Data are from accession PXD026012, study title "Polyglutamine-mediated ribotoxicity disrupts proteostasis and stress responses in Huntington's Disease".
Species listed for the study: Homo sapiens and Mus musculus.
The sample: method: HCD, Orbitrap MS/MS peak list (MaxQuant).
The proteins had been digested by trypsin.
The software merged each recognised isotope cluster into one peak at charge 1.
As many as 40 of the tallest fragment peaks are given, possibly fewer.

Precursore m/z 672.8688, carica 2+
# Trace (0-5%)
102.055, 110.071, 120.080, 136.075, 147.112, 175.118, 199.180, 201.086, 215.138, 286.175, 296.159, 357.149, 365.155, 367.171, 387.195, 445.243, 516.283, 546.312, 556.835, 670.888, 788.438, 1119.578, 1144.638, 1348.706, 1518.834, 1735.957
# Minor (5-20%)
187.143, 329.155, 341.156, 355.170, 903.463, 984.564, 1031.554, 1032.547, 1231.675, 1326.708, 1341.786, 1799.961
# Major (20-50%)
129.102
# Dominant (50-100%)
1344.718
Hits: {"[Acetyl]-ASLKDLEGKWR": 0.99}
Elemental formula: C60H97N17O18
Precursor error: +2.5 ppm
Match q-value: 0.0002
From protein: Fatty acid-binding protein 5 (Fabp5, Q05816)
Residues: 2-12
Order not shown by the fragments: L6-E7, G8-W10
Marked peaks:
102.055: imm(E)
175.118: y1
201.086: b2
286.175: a3
296.159: b3-H2O
516.283: y8²⁺
546.312: y4
788.438: y6
903.463: y7
1031.554: y8
1144.638: y9
1231.675: y10
1344.718: parent